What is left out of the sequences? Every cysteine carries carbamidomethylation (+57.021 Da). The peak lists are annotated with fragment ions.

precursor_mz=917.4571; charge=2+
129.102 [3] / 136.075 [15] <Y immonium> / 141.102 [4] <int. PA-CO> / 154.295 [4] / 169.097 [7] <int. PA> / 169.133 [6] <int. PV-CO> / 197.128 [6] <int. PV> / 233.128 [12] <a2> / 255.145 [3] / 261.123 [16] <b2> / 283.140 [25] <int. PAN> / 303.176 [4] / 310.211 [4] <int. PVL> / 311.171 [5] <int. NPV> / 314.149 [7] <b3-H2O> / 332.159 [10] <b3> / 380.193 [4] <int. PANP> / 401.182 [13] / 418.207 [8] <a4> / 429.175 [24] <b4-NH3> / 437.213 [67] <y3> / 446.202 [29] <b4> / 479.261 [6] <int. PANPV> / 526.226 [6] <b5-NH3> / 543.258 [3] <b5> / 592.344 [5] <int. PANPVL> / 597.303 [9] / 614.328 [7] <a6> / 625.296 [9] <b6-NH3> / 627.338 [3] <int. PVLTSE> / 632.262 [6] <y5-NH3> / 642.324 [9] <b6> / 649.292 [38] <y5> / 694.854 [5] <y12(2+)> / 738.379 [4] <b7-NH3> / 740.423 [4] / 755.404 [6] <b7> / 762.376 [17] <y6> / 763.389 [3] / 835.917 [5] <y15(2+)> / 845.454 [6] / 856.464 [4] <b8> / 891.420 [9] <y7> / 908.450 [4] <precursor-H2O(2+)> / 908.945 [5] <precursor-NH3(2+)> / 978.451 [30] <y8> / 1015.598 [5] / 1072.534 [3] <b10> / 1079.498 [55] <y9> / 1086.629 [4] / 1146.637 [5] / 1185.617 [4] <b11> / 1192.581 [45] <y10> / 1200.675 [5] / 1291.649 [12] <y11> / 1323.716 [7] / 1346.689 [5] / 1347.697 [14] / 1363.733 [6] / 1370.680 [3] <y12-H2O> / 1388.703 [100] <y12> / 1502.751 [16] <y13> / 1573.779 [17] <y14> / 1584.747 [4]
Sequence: YPANPVLTSEIPDFRD [99%]
Modifications: none
Chemical formula: C83H124N20O27
Precursor error: +2.8 ppm
Matched intensity: 87%
Bond coverage: 12 of 15
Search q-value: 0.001
Species: Segatella baroniae

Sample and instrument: This sample is of Segatella baroniae B14 origin. The sample: strain: B14; material: cells; medium: M2-B. Peptides were produced with trypsin as the protease. Run on Q Exactive HF, fragmented with HCD.